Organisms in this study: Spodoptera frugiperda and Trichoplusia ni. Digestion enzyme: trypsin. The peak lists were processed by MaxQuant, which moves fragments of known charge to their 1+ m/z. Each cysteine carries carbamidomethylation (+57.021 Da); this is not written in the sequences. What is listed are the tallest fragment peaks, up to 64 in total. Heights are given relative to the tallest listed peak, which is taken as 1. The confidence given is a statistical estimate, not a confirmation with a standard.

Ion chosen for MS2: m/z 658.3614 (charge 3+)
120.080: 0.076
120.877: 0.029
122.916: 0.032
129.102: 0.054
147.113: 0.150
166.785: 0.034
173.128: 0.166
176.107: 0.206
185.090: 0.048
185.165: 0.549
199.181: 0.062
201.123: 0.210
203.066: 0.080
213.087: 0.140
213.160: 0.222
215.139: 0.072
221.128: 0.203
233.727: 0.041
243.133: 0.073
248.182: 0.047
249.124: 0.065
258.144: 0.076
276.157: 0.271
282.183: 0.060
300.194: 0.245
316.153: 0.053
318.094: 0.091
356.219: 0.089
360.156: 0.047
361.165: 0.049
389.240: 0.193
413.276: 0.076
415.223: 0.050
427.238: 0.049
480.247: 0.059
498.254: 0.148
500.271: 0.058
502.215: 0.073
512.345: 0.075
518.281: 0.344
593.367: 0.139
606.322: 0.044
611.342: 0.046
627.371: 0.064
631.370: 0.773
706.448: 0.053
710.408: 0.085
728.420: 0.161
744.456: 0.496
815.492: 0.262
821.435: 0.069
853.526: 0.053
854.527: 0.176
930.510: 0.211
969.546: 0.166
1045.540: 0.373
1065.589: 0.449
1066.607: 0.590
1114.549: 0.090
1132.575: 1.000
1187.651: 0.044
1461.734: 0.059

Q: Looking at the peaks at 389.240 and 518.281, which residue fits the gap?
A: The match is glutamate (E): gap 129.041, residue mass 129.043.

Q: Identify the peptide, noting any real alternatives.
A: VISLVDTLSDDALLEIEK
Assignment confidence: 0.99

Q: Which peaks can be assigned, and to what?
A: 147.113 -> y1; 276.157 -> y2; 389.240 -> y3; 518.281 -> y4; 631.370 -> y5; 744.456 -> y6; 815.492 -> y7; 930.510 -> y8; 1045.540 -> y9; 1132.575 -> y10; 1461.734 -> y13; 213.160 -> b2; 300.194 -> b3; 413.276 -> b4; 512.345 -> b5; 627.371 -> b6; 728.420 -> b7; 129.102 -> y1-H2O; 258.144 -> y2-H2O; 500.271 -> y4-H2O; 1114.549 -> y10-H2O; 282.183 -> b3-H2O; 710.408 -> b7-H2O; 185.165 -> a2; 173.128 -> IS-CO internal; 201.123 -> IS internal; 203.066 -> SD internal; 215.139 -> TL internal; 243.133 -> LE internal; 316.153 -> VDT internal; 318.094 -> SDD internal; 356.219 -> LLE internal